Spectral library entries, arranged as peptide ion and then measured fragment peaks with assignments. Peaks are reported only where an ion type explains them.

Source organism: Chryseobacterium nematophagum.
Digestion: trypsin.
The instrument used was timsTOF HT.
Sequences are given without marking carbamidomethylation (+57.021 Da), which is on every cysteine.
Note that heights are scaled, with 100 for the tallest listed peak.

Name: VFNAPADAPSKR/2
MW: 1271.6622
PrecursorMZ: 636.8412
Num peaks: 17
247.143 2 b2
262.120 3 internal FN
333.158 2 internal FNA
361.188 12 b3
404.233 1 a4
432.224 5 b4
487.300 6 y4
558.338 23 y5
673.364 7 y6
744.402 11 y7
841.454 100 y8
912.493 18 y9
1009.513 3 y10-NH3
1026.534 16 y10
1156.572 2 y11-NH3
1173.605 5 y11
1272.675 12 parent
Confidence: firm

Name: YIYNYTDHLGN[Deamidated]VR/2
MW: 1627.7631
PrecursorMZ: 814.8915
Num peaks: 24
274.187 7 y2
277.154 3 b2
440.216 2 b3
446.236 4 y4
537.239 1 b4-NH3
538.257 2 y9(2+)
554.262 2 b4
559.318 3 y5
586.780 1 y10-NH3(2+)
676.819 10 y11(2+)
689.329 3 a5
696.383 4 y6
717.327 2 b5
811.399 4 y7
912.455 9 y8
1070.458 2 b8
1075.514 4 y9
1183.542 1 b9
1189.568 5 y10
1334.598 3 y11-H2O
1352.619 5 y11
1355.596 4 b11
1465.712 4 y12
1628.774 100 parent
Confidence: firm

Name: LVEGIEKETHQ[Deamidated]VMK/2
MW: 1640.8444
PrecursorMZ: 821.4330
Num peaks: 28
213.160 7 b2
278.153 6 y2
377.224 20 y3
399.223 22 b4
500.280 5 b9(2+)
506.263 9 y4
622.312 6 y10(2+)
633.323 21 b11(2+)
641.354 19 b6
706.349 8 y12-H2O(2+)
706.854 13 y12-H2O(2+)+i
744.374 13 y6
769.453 5 b7
812.423 15 parent-H2O(2+)
873.424 15 y7
898.485 13 b8
999.538 9 b9
1001.506 12 y8
1130.557 43 y9
1136.585 6 b10
1243.639 7 y10
1265.632 6 b11
1282.652 15 y11-H2O
1300.664 44 y11
1364.710 68 b12
1429.701 100 y12
1495.763 28 b13
1528.768 31 y13
Confidence: firm

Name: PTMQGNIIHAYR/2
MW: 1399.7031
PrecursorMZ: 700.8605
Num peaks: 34
312.137 4 b3-H2O
330.145 2 b3
338.183 7 y2
361.158 2 internal TMQ
409.221 15 y3
430.213 2 a4
458.205 7 b4
515.230 3 b5
529.257 3 y4-NH3
546.284 17 y4
612.246 3 b6-NH3
652.327 7 y11(2+)
659.364 15 y5
691.853 2 parent-H2O(2+)
692.347 20 parent-NH3(2+)
714.357 5 a7
724.344 4 b7-H2O
725.327 2 b7-NH3
742.358 10 b7
755.418 2 y6-NH3
772.449 9 y6
855.437 5 b8
886.490 11 y7
926.488 3 y8-NH3
943.513 37 y8
992.499 3 b9
1054.544 3 y9-NH3
1063.547 2 b10
1071.573 35 y9
1185.581 6 y10-NH3
1202.610 46 y10
1285.642 10 y11-H2O
1303.650 20 y11
1400.717 100 parent
Confidence: firm

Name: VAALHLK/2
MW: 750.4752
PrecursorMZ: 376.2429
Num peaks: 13
223.155 1 internal LH-CO
242.153 1 b3
251.149 12 internal LH
260.202 1 y2
322.187 24 internal ALH
326.714 2 y6(2+)
364.239 5 internal LHL
393.224 28 internal AALH
397.258 35 y3
435.272 13 internal ALHL
510.338 26 y4
581.377 60 y5
652.413 100 y6
Confidence: good